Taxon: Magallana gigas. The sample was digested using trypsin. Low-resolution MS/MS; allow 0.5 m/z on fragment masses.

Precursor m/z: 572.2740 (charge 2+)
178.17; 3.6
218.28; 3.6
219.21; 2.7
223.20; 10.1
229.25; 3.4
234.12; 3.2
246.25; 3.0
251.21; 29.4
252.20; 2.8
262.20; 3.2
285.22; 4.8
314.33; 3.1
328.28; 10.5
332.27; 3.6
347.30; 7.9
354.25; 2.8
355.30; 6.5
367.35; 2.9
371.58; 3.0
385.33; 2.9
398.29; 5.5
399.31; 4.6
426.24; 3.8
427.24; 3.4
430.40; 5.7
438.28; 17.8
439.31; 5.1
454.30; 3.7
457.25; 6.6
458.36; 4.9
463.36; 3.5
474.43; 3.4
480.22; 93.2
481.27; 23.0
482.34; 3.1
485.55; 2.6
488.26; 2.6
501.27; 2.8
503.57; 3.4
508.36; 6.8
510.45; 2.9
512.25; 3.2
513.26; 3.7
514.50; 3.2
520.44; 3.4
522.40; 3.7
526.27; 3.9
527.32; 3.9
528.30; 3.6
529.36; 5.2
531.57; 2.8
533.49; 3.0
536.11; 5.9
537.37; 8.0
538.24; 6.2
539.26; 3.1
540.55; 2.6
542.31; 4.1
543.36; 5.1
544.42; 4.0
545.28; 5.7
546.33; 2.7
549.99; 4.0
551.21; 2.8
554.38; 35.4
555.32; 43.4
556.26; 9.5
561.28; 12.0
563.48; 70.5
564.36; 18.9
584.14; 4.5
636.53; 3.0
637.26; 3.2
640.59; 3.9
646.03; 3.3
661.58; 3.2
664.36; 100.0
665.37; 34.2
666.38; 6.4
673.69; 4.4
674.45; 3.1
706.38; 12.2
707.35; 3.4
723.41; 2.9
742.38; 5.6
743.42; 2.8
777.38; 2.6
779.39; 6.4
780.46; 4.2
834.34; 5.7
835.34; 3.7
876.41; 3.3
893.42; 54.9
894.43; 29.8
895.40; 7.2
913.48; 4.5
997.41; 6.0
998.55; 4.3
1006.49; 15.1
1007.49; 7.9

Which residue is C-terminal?
K, that is, lysine.

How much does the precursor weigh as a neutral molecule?
1142.533 Da, which is the difference m/z − 1.00728 multiplied by 2.

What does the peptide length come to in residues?
A total of 10 residues.

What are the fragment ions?
438.28 (y4), 664.36 (y6 +PE), 779.39 (y7 +D), 893.42 (y8 +N), 1006.49 (y9 +L), 251.21 (b2 +HL), 480.22 (b4 +ND), 706.38 (b6 +PE), 777.38 (b7 +A), 834.34 (b8 +G), 997.41 (b9 +Y), 876.41 (y8-NH3), 347.30 (b3-H2O), 223.20 (a2), 563.48 (precursor-H2O^2+), 439.31 (y4 iso1), 481.27 (b4 iso1), 665.37 (y6 iso1), 707.35 (b6 iso1), 780.46 (y7 iso1), 835.34 (b8 iso1), 894.43 (y8 iso1), 998.55 (b9 iso1), 1007.49 (y9 iso1)

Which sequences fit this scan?
HLNDPEAGYK
How sure: confident

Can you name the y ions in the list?
y4, y6, y7, y8 and y9.

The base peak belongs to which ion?
The identity of the m/z 664.36 peak is y6: the last 6 residues (PEAGYK), charge 1+.

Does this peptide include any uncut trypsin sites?
No missed cleavages.